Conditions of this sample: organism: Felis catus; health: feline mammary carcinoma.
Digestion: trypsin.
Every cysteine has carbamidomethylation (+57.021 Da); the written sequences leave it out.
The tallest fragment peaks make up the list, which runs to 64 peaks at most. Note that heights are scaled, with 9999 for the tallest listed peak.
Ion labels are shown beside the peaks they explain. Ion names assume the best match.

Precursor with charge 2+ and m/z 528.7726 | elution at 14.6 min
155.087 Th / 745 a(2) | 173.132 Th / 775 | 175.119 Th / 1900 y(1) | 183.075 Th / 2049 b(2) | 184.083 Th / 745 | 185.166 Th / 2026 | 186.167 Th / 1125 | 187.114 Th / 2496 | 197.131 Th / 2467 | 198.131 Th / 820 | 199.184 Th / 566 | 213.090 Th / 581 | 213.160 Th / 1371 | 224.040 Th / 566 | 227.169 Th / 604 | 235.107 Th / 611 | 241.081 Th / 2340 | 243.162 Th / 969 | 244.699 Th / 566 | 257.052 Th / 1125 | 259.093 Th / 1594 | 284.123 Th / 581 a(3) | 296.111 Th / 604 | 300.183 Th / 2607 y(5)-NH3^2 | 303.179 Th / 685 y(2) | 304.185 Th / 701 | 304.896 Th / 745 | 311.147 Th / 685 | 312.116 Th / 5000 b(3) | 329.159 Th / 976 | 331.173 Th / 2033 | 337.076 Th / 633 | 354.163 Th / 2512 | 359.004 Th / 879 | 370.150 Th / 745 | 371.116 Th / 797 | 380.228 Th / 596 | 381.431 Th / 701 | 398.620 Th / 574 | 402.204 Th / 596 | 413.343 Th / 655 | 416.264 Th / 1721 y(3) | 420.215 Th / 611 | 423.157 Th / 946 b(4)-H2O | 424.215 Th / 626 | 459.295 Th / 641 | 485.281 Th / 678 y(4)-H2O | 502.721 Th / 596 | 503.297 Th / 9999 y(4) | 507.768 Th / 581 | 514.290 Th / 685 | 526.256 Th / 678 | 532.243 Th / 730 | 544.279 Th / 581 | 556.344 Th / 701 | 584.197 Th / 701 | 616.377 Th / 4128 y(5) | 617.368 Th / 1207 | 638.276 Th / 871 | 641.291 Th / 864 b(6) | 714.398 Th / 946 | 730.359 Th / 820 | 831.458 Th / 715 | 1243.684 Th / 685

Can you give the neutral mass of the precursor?
Subtract 1.00728 from the m/z and multiply the result by 2: 1055.531 Da.

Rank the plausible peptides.
(pyro)-QAEELSLQR (confidence 99%)